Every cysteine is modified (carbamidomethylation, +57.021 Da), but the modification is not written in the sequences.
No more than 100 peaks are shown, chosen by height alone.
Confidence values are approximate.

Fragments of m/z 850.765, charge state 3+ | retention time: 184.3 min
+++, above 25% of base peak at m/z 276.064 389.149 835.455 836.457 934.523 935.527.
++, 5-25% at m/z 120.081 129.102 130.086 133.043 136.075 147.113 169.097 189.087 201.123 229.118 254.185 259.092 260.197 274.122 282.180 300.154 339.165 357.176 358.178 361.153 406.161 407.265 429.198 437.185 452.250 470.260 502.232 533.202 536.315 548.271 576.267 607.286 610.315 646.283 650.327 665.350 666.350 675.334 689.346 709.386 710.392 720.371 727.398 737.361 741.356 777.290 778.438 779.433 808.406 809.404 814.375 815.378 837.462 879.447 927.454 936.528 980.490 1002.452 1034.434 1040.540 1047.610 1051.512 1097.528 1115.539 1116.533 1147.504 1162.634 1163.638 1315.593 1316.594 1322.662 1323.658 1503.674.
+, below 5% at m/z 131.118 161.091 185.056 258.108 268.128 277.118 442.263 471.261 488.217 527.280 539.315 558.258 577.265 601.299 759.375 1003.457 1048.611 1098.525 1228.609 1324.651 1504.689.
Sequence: TSPAIGTVCN(+0.98)LLCDIVGIEEFIK, almost certain, 99%
Matched intensity: 75%; Bonds covered: 17 of 22; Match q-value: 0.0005; Source protein: Saposin B-type domain-containing protein (DPMN_086593, A0A9D4QW42); Residues: 90-112; Order not shown by the fragments: T1-S2, P3-A4, T7-V8, C9-N10
What each peak is: 147.11 (y1), 260.20 (y2), 407.27 (y3), 665.35 (y5), 778.44 (y6), 835.46 (y7), 934.52 (y8), 1047.61 (y9), 1162.63 (y10), 1322.66 (y11), 189.09 (b2), 357.18 (b4), 470.26 (b5), 527.28 (b6), 727.40 (b8), 1002.45 (b10), 1115.54 (b11), 1503.67 (b14), 129.10 (y1-H2O), 130.09 (y1-NH3), 268.13 (b3-H2O), 339.17 (b4-H2O), 452.25 (b5-H2O), 610.32 (b7-H2O), 709.39 (b8-H2O), 1097.53 (b11-H2O), 161.09 (a2), 442.26 (a5), 169.10 (int(PA)), 201.12 (int(TV)), 229.12 (int(N(+0.98)L)), 259.09 (int(EE)), 274.12 (int(LC)), 276.06 (int(CN(+0.98))), 277.12 (int(EF)), 282.18 (int(PAI)), 300.15 (int(GIE)), 361.15 (int(TVC)), 389.15 (int(CN(+0.98)L)), 406.16 (int(EEF)), 429.20 (int(GIEE)), 488.22 (int(VCN(+0.98)L)), 502.23 (int(CN(+0.98)LL)), 539.32 (int(PAIGTV)), 120.08 (Imm-F), 133.04 (Imm-C(cam)), 358.18 (b4 isotope), 471.26 (b5 isotope), 666.35 (y5 isotope), 710.39 (b8-H2O isotope), 836.46 (y7 isotope), 837.46 (y7 2nd isotope), 935.53 (y8 isotope), 936.53 (y8 2nd isotope), 1003.46 (b10 isotope), 1048.61 (y9 isotope), 1098.53 (b11-H2O isotope), 1116.53 (b11 isotope), 1163.64 (y10 isotope), 1323.66 (y11 isotope), 1324.65 (y11 2nd isotope), 1504.69 (b14 isotope)

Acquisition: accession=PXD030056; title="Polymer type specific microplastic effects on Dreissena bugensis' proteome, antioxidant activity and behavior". Taxonomy: Dreissena rostriformis bugensis. Experimental condition: material: digestive gland. Digest: trypsin. Mass spectrometer used: Q Exactive HF-X.